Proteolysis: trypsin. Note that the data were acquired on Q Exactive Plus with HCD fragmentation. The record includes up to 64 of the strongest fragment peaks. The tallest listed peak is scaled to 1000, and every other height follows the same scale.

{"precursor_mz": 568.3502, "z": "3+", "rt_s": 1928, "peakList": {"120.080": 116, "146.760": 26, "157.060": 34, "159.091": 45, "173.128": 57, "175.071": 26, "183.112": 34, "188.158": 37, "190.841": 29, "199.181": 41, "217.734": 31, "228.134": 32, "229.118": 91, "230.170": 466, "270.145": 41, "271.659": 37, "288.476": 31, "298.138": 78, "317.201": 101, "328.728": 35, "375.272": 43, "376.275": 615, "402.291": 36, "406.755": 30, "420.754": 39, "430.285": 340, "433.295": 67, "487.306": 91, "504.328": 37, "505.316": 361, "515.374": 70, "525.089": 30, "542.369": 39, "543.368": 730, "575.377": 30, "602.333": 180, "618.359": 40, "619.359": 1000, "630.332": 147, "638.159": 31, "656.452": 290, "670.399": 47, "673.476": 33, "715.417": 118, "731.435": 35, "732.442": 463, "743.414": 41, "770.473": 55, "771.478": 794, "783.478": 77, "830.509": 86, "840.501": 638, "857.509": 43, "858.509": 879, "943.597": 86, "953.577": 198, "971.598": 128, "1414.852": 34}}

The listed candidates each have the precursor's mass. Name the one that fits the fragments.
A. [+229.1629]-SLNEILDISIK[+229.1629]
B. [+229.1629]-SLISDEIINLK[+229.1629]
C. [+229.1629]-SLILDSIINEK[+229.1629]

Best fit: C
Match counts for b and y ions: 3 for A, 4 for B and 11 for C.

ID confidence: 0.99
Fragment annotation: 228.13: internal IN; 229.12: internal LD; 230.17: cleaved tag; 317.20: b1; 376.28: y1; 402.29: a2; 430.29: b2; 487.31: y2-18; 505.32: y2; 515.37: a3; 543.37: b3; 602.33: y3-17; 619.36: y3; 656.45: b4; 715.42: y4-17; 732.44: y4; 771.48: b5; 840.50: b6-18; 858.51: b6; 943.60: a7; 953.58: b7-18; 971.60: b7